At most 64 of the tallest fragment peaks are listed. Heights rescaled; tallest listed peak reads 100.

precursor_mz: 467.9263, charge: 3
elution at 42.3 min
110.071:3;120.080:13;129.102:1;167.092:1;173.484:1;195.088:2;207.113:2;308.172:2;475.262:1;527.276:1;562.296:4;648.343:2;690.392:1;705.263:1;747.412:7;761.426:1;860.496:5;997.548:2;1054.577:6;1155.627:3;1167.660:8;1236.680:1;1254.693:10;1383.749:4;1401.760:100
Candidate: FSLGHLGKSGSGRV (prob. 0.99)
Formula: C61H100N20O18
Mass error: +3.3 ppm
Cleavages seen: 9 of 13
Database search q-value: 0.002
Organism: Homo sapiens
Observed mass: 1400.757 Da
What each peak is: 475.262 y5, 562.296 y6, 690.392 y7, 747.412 y8, 860.496 y9, 997.548 y10, 1054.577 y11, 1167.660 y12, 1254.693 y13, 1236.680 y13-H2O, 527.276 b11-H2O 2+, 207.113 a2, 1401.760 precursor, 308.172 int(LGH), 110.071 immonium H, 120.080 immonium F

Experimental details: The analysed material came from Homo sapiens. Recorded for this sample: run type: fraction series; strain: SK-N-MC expressing HLA-A*02:01; material: cells; health: Ewing sarcoma; treatment: untreated; extract: HLA class I peptides (bb7.2 immunoprecipitation); fraction: 9. The samples were not digested with a protease. MS/MS acquired on Orbitrap Fusion.